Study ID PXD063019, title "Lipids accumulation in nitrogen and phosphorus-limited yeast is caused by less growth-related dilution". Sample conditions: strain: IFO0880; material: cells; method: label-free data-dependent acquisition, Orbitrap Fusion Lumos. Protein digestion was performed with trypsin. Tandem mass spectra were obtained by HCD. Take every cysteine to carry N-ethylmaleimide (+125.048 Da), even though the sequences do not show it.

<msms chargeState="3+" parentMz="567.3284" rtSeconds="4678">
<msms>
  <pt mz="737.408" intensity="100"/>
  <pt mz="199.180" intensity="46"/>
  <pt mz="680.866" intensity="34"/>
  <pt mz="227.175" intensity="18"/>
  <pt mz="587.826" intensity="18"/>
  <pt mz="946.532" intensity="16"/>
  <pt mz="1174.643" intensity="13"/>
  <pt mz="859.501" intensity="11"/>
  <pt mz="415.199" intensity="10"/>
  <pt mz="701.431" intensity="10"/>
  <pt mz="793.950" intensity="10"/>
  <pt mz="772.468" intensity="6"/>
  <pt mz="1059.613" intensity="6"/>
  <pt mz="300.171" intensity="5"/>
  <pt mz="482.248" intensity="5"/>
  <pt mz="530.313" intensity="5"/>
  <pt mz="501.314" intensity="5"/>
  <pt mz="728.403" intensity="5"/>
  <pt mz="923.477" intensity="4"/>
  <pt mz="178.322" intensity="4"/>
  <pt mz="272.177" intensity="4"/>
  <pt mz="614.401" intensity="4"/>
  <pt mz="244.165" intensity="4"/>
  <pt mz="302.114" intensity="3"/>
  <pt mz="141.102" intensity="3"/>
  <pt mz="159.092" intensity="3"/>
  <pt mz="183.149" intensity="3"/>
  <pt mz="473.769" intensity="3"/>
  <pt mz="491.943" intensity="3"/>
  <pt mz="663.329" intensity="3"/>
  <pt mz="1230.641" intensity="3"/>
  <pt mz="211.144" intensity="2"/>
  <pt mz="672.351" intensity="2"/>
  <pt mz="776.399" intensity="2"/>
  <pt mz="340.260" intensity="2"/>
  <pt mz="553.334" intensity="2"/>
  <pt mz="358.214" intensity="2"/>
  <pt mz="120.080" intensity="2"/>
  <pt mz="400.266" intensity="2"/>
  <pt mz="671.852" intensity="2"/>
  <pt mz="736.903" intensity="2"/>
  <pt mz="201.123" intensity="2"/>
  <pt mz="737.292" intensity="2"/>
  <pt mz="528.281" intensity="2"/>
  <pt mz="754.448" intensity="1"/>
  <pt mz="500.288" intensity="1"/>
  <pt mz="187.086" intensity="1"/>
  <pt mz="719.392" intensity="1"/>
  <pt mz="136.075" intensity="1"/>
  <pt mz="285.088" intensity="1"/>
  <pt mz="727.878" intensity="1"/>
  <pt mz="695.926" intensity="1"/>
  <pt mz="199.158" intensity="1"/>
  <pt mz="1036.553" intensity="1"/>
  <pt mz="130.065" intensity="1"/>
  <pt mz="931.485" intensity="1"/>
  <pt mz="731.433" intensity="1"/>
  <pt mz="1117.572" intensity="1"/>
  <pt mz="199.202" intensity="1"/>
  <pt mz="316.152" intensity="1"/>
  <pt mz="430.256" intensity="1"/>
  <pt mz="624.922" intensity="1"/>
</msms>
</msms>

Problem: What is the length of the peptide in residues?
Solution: Residue count: 15.

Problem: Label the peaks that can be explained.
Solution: 244.165 -> y2 +PK, 400.266 -> y3 +R, 501.314 -> y4 +T, 614.401 -> y5 +L, 701.431 -> y6 +S, 772.468 -> y7 +A, 859.501 -> y8 +S, 430.256 -> y8++, 946.532 -> y9 +S, 473.769 -> y9++, 1059.613 -> y10 +L, 530.313 -> y10++, 1174.643 -> y11 +D, 587.826 -> y11++, 680.866 -> y12++ +W, 737.408 -> y13++ +L, 491.943 -> y13+++, 793.950 -> y14++ +I, 227.175 -> b2 +LI, 340.260 -> b3 +L, 754.448 -> b6 +WDL, 672.351 -> y12-NH3++, 728.403 -> y13-H2O++, 199.180 -> a2, 201.123 -> LS internal, 272.177 -> LW-CO internal, 300.171 -> LW internal, 302.114 -> WD internal, 316.152 -> DLS internal, 415.199 -> LWD internal, 528.281 -> ILWD internal, 159.092 -> imm W

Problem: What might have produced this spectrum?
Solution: LILWDLSSASLTRPK, probability 99%